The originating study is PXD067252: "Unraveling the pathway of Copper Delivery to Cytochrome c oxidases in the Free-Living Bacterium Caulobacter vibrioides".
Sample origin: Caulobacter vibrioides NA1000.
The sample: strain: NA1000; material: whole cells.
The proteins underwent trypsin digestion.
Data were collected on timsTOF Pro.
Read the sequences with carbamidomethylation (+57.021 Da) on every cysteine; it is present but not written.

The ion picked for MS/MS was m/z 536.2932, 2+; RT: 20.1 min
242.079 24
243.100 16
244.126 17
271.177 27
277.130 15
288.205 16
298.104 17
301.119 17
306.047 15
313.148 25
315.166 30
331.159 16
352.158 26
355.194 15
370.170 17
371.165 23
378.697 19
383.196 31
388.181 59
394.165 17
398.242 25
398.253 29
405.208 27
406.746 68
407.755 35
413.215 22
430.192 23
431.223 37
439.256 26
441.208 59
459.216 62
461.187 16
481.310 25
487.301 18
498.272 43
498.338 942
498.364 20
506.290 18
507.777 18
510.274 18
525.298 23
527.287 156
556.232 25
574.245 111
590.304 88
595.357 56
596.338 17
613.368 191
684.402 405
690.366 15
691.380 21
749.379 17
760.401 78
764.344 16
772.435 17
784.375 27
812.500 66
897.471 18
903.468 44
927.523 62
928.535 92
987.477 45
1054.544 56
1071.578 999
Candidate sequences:
1) GSDKADPLIR (confidence 0.99)
Mods: none | Theoretical neutral mass: 1070.5720 Da | Precursor error: -0.2 ppm | Share of listed intensity explained: 79% | Bond coverage: 8 of 9 | Source protein: Beta-barrel assembly machine (BAM) protein BamF (bamF, A0A0H3C6G4) | Residues: 100-109 | Organism: Caulobacter vibrioides | Neutral mass: 1070.572 Da | Termini: one end was not made by the enzyme | Order not fixed by the main ion series: P7-L8
Fragment annotation: b3-H2O = 242.08 | y2-NH3 = 271.18 | y2 = 288.21 | internal-SDK-H2O = 313.15 | internal-DKA = 315.17 | internal-SDK = 331.16 | b4-H2O = 370.17 | b4 = 388.18 | y7-NH3++ = 398.24 | y7++ = 406.75 | internal-DKAD = 430.19 | a5 = 431.22 | internal-DPLI = 439.26 | b5-H2O = 441.21 | b5 = 459.22 | y4-NH3 = 481.31 | y4 = 498.34 | y9++ = 507.78 | precursor-H2O++ = 527.29 | b6-H2O = 556.23 | b6 = 574.25 | y5-H2O = 595.36 | y5-NH3 = 596.34 | y5 = 613.37 | y6 = 684.40 | b8 = 784.38 | y7 = 812.50 | b9 = 897.47 | y8 = 927.52 | precursor = 1071.58